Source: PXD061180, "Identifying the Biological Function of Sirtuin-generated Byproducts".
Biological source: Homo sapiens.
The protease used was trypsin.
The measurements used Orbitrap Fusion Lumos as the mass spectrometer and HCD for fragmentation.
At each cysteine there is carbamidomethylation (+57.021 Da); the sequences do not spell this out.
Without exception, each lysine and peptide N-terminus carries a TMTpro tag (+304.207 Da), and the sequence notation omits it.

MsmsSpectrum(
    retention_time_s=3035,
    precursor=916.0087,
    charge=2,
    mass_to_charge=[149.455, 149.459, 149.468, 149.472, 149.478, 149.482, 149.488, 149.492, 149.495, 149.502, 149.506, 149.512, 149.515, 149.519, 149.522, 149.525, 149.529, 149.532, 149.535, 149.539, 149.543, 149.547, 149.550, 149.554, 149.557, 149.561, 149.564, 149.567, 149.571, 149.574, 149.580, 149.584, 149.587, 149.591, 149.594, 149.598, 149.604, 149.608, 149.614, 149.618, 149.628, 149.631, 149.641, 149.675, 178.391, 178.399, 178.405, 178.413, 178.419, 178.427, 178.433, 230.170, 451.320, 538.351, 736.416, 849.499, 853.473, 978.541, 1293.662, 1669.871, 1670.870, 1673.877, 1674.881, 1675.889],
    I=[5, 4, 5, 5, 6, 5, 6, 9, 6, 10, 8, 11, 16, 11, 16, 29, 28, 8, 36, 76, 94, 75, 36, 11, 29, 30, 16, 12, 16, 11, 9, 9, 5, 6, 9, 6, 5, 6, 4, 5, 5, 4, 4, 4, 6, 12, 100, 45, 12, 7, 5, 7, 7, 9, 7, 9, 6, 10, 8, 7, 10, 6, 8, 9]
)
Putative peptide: SSSGLLEWESK
Confidence in the match: 0.90
Could also be: none
PTMs: only the fixed ones
Calculated mass: 1830.0020 Da
Backbone bonds with an ion: 5 of 10
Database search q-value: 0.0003
Source protein: Heterogeneous nuclear ribonucleoprotein L (HNRNPL, P14866)
Position in protein: 542-552
Organism: Homo sapiens
Measured neutral mass: 1830.003 Da
Residues the ladder does not order: S1-L5, W8-E9
Assignments: 978.541 = b7, 849.499 = b6, 538.351 = y2, 1293.662 = b9, 451.320 = y1, 736.416 = b5, 853.473 = y4